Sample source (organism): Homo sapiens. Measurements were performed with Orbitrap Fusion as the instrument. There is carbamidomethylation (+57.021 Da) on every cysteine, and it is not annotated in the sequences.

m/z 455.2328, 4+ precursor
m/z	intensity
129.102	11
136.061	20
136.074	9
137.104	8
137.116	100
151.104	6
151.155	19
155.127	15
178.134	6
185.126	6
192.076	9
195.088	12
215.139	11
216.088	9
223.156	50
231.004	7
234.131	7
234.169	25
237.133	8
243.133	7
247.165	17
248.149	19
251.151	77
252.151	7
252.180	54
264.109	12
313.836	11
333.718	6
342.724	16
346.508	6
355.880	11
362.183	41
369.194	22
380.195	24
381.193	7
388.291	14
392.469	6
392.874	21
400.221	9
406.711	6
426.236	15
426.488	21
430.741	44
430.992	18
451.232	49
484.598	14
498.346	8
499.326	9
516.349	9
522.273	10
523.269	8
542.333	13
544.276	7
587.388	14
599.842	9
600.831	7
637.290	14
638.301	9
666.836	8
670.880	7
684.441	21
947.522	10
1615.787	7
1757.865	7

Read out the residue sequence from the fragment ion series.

With a charge of 4+, the precursor at m/z 455.2328 amounts to 1816.902 Da as a neutral molecule.

From a start of water plus a proton (19.018), the y ions read from the C-terminal end:
y1 155.127: +136.109 = K(+8.01)
y2 252.180: +97.053 = P
y3 388.291: +136.111 = K(+8.01)
y4 516.349: +128.058 = Q
y5 587.388: +71.039 = A
y6 684.441: +97.053 = P
MH+ exceeds the last y ion by 1133.47, corresponding to a gap, left open

Stepping through the b ions from the N-terminus, beginning from a proton (1.007):
b2 251.151: +250.144 = possibly H + L/I (order not shown)
b3 380.195: +129.044 = E
b4 451.232: +71.037 = A
b5 522.273: +71.041 = A
b6 637.290: +115.017 = D

Given the precursor mass, the b ion at 637.290 and the y ion at 684.441 break bonds that are 497.19 apart: a gap, left open

Together the steps give {250.144}EAAD{497.19}PAQK(+8.01)PK(+8.01), with each open stretch written as its mass.

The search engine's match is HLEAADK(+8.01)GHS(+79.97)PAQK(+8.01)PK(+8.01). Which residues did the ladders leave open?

HL weighs 250.143, for the gap of 250.144.
K(+8.01)GHS(+79.97) weighs 497.188, for the gap of 497.19.
Peptide mass: 1816.905 Da (calculated).

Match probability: 0.99
Peak labels: 155.127 -> y1 | 252.180 -> y2 | 388.291 -> y3 | 516.349 -> y4 | 587.388 -> y5 | 684.441 -> y6 | 342.724 -> y6^2 | 523.269 -> y9^2 | 251.151 -> b2 | 380.195 -> b3 | 451.232 -> b4 | 522.273 -> b5 | 637.290 -> b6 | 137.116 -> y1-H2O | 234.169 -> y2-H2O | 498.346 -> y4-H2O | 499.326 -> y4-NH3 | 542.333 -> y10-H3PO4^2 | 599.842 -> y11-H3PO4^2 | 670.880 -> y13-H3PO4^2 | 362.183 -> b3-H2O | 406.711 -> b8-H2O^2 | 666.836 -> b13-H3PO4^2 | 223.156 -> a2 | 430.741 -> prec-H3PO4^4 | 195.088 -> internal GH | 215.139 -> internal LE-CO | 243.133 -> internal LE | 252.151 -> b2 13C | 381.193 -> b3 13C | 430.992 -> prec-H3PO4^4 13C | 638.301 -> b6 13C